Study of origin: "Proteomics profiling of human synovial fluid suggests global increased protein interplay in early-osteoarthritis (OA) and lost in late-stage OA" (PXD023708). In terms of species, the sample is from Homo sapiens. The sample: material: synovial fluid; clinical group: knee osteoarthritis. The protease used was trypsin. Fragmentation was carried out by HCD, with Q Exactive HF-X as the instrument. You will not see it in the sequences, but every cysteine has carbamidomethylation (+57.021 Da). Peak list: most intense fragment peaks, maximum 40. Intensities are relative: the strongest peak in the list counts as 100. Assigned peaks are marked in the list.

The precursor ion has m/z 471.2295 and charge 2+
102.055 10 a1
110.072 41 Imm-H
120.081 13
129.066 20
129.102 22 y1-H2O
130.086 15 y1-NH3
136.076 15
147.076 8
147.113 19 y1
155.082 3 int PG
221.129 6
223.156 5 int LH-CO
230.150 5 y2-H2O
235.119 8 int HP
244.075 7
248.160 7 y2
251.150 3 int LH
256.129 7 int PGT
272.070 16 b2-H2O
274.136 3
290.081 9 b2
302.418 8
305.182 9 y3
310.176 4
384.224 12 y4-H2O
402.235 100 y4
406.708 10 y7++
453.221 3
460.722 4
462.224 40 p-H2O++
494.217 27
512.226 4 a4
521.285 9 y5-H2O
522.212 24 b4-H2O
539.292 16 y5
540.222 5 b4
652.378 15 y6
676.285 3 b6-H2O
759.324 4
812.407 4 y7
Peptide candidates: {"ECLHPGTK": "confident"}
Modified residues: only the fixed ones
Molecular formula: C39H64N12O13S
Theoretical neutral mass: 940.4437 Da
Share of listed intensity explained: 77%
Precursor neutral mass: 940.444 Da
Residues the ladder does not order: none